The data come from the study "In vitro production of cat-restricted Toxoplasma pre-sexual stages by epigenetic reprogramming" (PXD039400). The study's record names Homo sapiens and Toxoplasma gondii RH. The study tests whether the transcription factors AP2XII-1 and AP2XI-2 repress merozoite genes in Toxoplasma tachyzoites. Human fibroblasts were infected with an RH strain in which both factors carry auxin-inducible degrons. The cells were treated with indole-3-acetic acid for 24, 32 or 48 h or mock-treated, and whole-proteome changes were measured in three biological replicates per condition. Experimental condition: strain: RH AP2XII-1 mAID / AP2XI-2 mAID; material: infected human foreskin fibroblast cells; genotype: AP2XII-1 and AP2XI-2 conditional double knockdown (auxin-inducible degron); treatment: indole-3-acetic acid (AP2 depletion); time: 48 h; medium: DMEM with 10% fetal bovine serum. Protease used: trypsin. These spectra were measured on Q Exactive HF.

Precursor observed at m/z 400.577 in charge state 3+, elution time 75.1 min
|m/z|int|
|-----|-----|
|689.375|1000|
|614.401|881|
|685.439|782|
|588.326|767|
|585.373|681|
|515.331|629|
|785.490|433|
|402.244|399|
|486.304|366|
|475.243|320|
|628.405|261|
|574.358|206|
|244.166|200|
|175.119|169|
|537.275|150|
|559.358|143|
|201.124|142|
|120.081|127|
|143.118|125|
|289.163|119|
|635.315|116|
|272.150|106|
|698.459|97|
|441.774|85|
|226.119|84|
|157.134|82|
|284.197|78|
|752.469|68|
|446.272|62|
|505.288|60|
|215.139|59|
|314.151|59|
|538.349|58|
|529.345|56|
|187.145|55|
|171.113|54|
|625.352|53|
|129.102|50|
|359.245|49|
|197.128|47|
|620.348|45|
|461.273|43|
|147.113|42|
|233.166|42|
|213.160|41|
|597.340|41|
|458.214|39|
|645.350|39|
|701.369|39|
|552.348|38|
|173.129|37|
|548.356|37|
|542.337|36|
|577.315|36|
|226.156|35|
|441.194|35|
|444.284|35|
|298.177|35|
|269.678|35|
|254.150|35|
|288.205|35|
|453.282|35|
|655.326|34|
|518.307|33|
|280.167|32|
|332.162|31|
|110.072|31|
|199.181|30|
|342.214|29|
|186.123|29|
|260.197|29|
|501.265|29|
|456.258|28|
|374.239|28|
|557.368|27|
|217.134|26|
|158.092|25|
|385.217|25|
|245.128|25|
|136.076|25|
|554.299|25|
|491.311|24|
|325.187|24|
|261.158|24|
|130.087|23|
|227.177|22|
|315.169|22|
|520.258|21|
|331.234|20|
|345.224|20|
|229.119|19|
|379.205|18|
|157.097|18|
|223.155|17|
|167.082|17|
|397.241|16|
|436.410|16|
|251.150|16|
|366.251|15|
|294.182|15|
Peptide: AVFPSIVGK[Carbamidomethyl]PK - 0.75
Peak assignments: 120.081 -> F immonium, 129.102 -> y1-H2O, 130.087 -> y1-NH3, 143.118 -> a2, 147.113 -> y1, 171.113 -> b2, 226.156 -> y2-H2O, 244.166 -> y2, 280.167 -> int PSI-H2O, 298.177 -> int PSI, 314.151 -> int FPS-H2O, 332.162 -> int FPS, 342.214 -> int VGK[Carbamidomethyl], 441.774 -> y8++, 486.304 -> y4, 518.307 -> b10-H2O++, 585.373 -> y5, 597.340 -> b6-H2O, 698.459 -> y6, 785.490 -> y7